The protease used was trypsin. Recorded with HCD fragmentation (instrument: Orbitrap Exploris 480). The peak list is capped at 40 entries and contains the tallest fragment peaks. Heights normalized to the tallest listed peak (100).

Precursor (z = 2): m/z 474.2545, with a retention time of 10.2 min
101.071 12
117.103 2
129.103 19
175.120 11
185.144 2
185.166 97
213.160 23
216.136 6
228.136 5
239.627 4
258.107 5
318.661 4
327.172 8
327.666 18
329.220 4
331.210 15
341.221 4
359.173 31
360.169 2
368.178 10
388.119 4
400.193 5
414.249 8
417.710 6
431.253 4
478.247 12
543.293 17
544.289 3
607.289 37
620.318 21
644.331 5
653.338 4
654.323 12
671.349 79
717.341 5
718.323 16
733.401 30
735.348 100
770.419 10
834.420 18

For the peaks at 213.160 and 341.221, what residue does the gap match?
Delta = 128.061; match: glutamine (Q) (residue mass 128.059).

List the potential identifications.
LVQEM[+15.9949]GVR
Conf.: 0.99

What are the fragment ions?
{"imm Q": 101.07, "y1": 175.12, "a2": 185.17, "b2": 213.16, "internal VQ": 228.14, "y4²⁺": 239.63, "internal QE": 258.11, "y3": 331.21, "b3": 341.22, "y6-H2O²⁺": 359.17, "y6²⁺": 368.18, "y4-CH4SO": 414.25, "y7²⁺": 417.71, "y4": 478.25, "y5-CH4SO": 543.29, "y5": 607.29, "y6-CH4SO": 671.35, "y6-H2O": 717.34, "y6-NH3": 718.32, "y6": 735.35, "y7-CH4SO": 770.42, "y7": 834.42}

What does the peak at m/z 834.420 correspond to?
The annotation at m/z 834.420 is y7, which stands for the last 7 residues (VQEMGVR), charge 1+.

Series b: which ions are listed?
b2 and b3.